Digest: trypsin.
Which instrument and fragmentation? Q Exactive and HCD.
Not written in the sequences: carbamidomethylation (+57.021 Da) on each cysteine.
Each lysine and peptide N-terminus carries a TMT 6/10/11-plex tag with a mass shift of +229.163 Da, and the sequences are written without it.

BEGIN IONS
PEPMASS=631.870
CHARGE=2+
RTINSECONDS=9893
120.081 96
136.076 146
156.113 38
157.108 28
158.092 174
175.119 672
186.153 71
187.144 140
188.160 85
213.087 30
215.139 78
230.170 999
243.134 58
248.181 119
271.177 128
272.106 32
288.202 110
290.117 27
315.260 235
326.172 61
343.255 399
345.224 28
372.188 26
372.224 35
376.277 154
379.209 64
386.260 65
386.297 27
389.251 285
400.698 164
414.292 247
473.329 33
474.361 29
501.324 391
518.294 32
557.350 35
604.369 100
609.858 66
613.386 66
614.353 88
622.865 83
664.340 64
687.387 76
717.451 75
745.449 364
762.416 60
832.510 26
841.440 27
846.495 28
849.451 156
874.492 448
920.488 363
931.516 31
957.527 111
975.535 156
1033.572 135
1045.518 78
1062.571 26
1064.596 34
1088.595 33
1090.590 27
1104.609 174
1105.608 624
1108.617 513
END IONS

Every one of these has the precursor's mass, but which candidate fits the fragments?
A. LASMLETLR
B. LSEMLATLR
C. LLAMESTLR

A, namely LASMLETLR.

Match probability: 99%
Peaks accounted for: y1-H2O at 157.108, y1-NH3 at 158.092, y1 at 175.119, internal-TL-CO at 187.144, internal-TL at 215.139, cleaved tag at 230.170, internal-LE at 243.134, y2-NH3 at 271.177, internal-ASM-H2O at 272.106, y2 at 288.202, internal-ASM at 290.117, a1 at 315.260, b1 at 343.255, y3-NH3 at 372.224, a2 at 386.297, y3 at 389.251, b2 at 414.292, a3 at 473.329, b3 at 501.324, y4 at 518.294, b4-H2O at 614.353, precursor-H2O²⁺ at 622.865, a5 at 717.451, b5 at 745.449, y6 at 762.416, a6 at 846.495, y7 at 849.451, b6 at 874.492, y8 at 920.488, b7-H2O at 957.527, b7 at 975.535